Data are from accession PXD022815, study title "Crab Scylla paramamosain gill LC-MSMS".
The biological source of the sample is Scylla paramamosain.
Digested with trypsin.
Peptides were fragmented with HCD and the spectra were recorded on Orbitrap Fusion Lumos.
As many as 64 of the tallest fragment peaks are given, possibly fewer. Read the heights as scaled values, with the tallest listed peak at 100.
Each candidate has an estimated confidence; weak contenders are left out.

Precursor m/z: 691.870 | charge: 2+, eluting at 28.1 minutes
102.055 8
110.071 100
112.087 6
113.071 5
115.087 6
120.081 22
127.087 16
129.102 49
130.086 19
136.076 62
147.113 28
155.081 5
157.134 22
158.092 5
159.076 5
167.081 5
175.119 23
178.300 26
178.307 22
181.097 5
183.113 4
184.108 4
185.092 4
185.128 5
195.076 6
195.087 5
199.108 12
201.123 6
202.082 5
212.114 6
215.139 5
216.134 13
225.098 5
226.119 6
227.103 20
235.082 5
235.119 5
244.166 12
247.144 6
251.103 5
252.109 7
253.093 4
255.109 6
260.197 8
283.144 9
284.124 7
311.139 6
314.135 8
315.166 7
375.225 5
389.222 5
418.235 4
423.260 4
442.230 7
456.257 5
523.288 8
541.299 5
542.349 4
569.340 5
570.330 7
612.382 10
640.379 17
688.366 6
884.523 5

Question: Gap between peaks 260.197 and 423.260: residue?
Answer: Spacing 163.063 -> tyrosine (Y), residue mass 163.063.

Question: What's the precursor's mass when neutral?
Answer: Neutral mass = 2 × (m/z − 1.00728) = 1381.725 Da.

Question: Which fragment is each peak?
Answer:
  147.113 y1
  260.197 y2
  423.260 y3
  570.330 y4
  884.523 y7
  159.076 b2
  129.102 y1-H2O
  130.086 y1-NH3
  255.109 b3-H2O
  314.135 int PES
  442.230 int PESK
  523.288 int VFYL
  541.299 int PESKV
  688.366 int PESKVF
  102.055 imm(E)
  120.081 imm(F)
  136.076 imm(Y)

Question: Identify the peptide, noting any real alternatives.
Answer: ASNPESKVFYLK (confidence 0.99)

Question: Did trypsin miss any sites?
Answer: Uncut after K7; total 1.